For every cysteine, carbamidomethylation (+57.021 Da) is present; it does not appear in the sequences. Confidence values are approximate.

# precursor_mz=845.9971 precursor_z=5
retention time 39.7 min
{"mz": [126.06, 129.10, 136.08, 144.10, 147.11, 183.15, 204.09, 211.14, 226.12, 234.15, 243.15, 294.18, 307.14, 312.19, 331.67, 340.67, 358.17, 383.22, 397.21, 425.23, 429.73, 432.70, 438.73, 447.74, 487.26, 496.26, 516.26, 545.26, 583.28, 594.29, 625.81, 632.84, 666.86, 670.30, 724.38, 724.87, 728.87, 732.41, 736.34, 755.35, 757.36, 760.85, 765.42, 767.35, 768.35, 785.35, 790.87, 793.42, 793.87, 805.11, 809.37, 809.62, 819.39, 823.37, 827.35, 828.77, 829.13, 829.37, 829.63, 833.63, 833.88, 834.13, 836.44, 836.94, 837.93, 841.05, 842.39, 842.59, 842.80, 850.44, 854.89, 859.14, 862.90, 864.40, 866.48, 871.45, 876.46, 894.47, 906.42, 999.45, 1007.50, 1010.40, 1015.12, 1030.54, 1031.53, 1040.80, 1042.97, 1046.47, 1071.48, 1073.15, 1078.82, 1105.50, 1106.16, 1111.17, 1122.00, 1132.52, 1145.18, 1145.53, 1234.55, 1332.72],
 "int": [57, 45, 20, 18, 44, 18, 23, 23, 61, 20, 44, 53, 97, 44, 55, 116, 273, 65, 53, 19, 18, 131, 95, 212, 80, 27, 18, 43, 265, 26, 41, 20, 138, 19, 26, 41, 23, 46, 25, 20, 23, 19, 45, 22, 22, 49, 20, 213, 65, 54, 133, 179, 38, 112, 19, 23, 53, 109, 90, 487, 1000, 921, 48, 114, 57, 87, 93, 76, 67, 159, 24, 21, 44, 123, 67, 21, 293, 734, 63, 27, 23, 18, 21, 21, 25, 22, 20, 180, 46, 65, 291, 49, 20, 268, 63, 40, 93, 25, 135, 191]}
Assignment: ERPAEPLTPPPSYGHQPQTGSGESSGASGDKDHLYSTVCK with an M+1 precursor
Est. probability: 90%
PTMs: only the fixed ones | Calculated monoisotopic mass: 4223.9454 Da | Explained intensity: 43% | Bond coverage: 22 of 39 | Measured neutral mass: 4224.949 Da (M+1 peak) | Residues whose order the peaks leave open: E1-E5, P11-Q16, P17-Q18, G22-E23, S28-D30, K31-D32, H33-L34, S36-V38
Peak identities: 129.10 -> y1-18, 136.08 -> immonium Y, 147.11 -> y1, 294.18 -> int. PLT-18, 307.14 -> y2, 312.19 -> int. PLT, 331.67 -> b6-18(2+), 340.67 -> b6(2+), 397.21 -> b7(2+), 438.73 -> b8-18(2+), 447.74 -> b8(2+), 487.26 -> b9-18(2+), 496.26 -> b9(2+), 583.28 -> b5, 594.29 -> y5, 625.81 -> y10(2+), 670.30 -> int. PSYGHQ, 755.35 -> y13(2+), 757.36 -> y6, 765.42 -> a7, 790.87 -> y14(2+), 793.42 -> b7, 819.39 -> y15(2+), 823.37 -> y24(3+), 842.39 -> p-17(5+), 842.59 -> p-17(5+)+i, 842.80 -> p-17(5+)+2i, 862.90 -> y16(2+), 866.48 -> a8, 876.46 -> b8-18, 894.47 -> b8, 906.42 -> y17(2+), 999.45 -> y19(2+), 1007.50 -> y8, 1042.97 -> y20(2+), 1046.47 -> y30(3+), 1071.48 -> y21(2+), 1078.82 -> y31(3+), 1105.50 -> y9-17, 1111.17 -> y32(3+), 1122.00 -> y22(2+), 1234.55 -> y24(2+)

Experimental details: The analysed material came from Homo sapiens. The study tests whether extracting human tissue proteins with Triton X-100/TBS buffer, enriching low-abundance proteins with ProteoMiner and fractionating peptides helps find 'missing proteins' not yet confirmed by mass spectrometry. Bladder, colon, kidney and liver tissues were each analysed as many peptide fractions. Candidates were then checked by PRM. Sample details: material: kidney tissue; method: LC-MS/MS, Q Exactive HF. Proteins were cut into peptides with trypsin. Dissociation method: HCD.